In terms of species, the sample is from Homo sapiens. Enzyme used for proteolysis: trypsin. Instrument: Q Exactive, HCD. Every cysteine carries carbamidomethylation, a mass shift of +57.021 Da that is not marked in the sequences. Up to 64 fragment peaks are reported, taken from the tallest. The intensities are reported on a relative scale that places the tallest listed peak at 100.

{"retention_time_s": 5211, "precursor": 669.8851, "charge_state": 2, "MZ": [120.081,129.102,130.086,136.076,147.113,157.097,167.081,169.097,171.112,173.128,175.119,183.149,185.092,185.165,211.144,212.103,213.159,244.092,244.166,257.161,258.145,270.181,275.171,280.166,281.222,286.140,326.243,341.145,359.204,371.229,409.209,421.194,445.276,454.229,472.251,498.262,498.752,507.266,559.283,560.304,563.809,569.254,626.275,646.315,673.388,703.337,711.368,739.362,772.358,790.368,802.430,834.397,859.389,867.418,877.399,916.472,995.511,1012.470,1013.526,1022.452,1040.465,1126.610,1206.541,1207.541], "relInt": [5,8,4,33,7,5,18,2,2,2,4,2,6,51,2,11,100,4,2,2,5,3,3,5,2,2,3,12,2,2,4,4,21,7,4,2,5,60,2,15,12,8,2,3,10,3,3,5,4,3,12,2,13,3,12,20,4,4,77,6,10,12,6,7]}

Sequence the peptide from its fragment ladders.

The 2+ precursor ion, m/z 669.8851, has neutral mass 1337.756 Da.

y series | from C-terminus | start H2O + H+ (19.018):
y1 147.113: +128.095 = K
y2 275.171: +128.058 = Q
y4 445.276: +170.105 = a gap (could be A + V, or G + L/I, in either order)
y5 560.304: +115.028 = D
y6 673.388: +113.084 = L/I
y7 802.430: +129.042 = E
y8 916.472: +114.042 = N
y9 1013.526: +97.054 = P
y10 1126.610: +113.084 = L/I
Interval from the last y ion to the full peptide (MH+): 212.15 = a gap (could be L/I + V, in either order)

Start at 1.007 (a proton) and follow the b series from the N-terminus:
b2 213.159: +212.152 = a gap (could be L/I + V, in either order)
b3 326.243: +113.084 = L/I

Putting the steps together: <212.152>LPNELD<170.105>QK. This is not a full sequence. L is written for L/I.

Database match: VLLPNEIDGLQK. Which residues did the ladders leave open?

The gap of 212.152 is VL, calculated 212.152.
The gap of 170.105 is GL, calculated 170.106.
The whole peptide comes to 1337.755 Da, against 1337.756 measured.

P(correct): 0.99
What each peak is: y1 = 147.11, y2 = 275.17, y4 = 445.28, y5 = 560.30, y6 = 673.39, y7 = 802.43, y8 = 916.47, y9 = 1013.53, y9++ = 507.27, y10 = 1126.61, y10++ = 563.81, b2 = 213.16, b3 = 326.24, y1-H2O = 129.10, y1-NH3 = 130.09, y2-H2O = 257.16, y2-NH3 = 258.15, y3-NH3 = 371.23, y9-H2O = 995.51, y9-H2O++ = 498.26, y9-NH3++ = 498.75, a2 = 185.17, int. GL = 171.11, int. LP-CO = 183.15, int. LP = 211.14, int. PN = 212.10, int. NE = 244.09, int. IDG = 286.14, int. PNE = 341.15, int. LPNE = 454.23, int. PNEID = 569.25, int. PNEIDG = 626.28